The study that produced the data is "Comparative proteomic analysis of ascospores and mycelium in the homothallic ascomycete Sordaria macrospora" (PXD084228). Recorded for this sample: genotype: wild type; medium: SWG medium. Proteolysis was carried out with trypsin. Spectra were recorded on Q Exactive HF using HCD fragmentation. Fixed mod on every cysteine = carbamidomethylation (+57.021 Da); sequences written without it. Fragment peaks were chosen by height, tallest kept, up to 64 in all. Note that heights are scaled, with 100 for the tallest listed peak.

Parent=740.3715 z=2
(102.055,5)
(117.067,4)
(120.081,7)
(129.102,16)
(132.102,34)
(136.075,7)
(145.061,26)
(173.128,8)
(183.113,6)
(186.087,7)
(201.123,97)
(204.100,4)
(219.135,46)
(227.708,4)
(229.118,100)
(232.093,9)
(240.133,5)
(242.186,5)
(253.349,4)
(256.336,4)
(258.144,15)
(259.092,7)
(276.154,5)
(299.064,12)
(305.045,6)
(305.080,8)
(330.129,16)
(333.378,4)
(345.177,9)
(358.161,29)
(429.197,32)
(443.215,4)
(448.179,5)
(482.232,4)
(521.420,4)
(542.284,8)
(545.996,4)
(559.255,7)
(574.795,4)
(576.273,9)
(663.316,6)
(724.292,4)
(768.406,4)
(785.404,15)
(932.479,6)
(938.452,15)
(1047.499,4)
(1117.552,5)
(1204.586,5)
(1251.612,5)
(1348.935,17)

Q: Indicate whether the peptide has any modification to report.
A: No, there is none to report.

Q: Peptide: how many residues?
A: 14 residues in total.

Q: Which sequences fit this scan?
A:
1) VEEALKDFNASGSL (near certain)

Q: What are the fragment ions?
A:
102.055  Imm-E
117.067  SG-CO internal
120.081  Imm-F
132.102  y1
145.061  SG internal
186.087  NA internal
201.123  a2
219.135  y2
229.118  b2
232.093  SGS internal
242.186  LK internal
258.144  y3-H2O
259.092  EE internal
276.154  y3
330.129  EEA internal
345.177  y4-H2O
358.161  b3
429.197  b4
443.215  EEAL internal
542.284  b5
785.404  b7
932.479  b8
938.452  y9
1117.552  b10
1204.586  b11
1251.612  y12

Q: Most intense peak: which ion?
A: Ion b2 is the peak at m/z 229.118: the first 2 residues (VE), charge 1+.

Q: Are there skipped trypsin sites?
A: 1 (after K6).